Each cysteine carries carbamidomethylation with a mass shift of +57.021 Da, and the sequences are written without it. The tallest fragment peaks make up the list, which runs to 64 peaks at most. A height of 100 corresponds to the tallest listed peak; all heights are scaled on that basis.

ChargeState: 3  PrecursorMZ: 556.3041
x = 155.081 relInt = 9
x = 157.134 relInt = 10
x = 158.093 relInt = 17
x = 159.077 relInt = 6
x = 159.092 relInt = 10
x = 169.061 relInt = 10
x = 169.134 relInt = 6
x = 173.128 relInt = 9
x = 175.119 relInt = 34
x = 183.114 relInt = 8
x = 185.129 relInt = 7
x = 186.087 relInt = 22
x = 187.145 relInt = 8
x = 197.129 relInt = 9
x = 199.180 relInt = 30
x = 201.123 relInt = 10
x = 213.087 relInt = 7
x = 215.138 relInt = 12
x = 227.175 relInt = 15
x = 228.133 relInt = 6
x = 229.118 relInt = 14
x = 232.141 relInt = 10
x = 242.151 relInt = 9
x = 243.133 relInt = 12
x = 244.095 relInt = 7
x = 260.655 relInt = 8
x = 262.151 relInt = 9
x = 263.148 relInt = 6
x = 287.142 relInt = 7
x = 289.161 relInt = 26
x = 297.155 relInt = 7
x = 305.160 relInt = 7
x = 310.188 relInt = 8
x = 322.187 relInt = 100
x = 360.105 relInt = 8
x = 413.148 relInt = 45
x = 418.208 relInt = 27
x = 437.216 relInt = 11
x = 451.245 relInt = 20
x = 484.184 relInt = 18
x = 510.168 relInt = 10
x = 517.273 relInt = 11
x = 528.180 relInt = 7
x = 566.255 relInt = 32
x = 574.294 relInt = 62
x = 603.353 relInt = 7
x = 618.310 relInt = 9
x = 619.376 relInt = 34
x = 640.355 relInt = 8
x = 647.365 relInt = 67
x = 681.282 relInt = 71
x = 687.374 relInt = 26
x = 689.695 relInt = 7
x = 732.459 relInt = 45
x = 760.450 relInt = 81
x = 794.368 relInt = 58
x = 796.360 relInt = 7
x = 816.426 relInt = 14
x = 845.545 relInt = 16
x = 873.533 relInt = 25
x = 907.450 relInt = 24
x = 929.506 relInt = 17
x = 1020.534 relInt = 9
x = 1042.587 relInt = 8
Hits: {"FRFPVIIIDEDFR": "almost certain"}
Elemental formula: C80H119N19O20
Error: +1.6 ppm
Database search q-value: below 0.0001
Species: Cupriavidus metallidurans
Precursor neutral mass: 1665.890 Da
Order not shown by the fragments: F1-F3, P4-V5
Marked peaks:
158.093  y1-NH3
169.134  internal PV-CO
175.119  y1
197.129  internal PV
199.180  internal II-CO
201.123  internal ID-CO
227.175  internal II
229.118  internal ID
305.160  y2-NH3
322.187  y2
360.105  internal DED
437.216  y3
451.245  b3
566.255  y4
647.365  b5
681.282  y5
732.459  a6
760.450  b6
794.368  y6
873.533  b7
907.450  y7
1020.534  y8

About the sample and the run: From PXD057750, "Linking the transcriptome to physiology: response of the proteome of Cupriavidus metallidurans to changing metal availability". Sampled organism(s): Cupriavidus metallidurans CH34. Sample conditions: medium: Tris-buffered mineral salt medium with sodium gluconate. The proteins underwent trypsin digestion. Fragmentation: HCD; instrument: Orbitrap Exploris 480.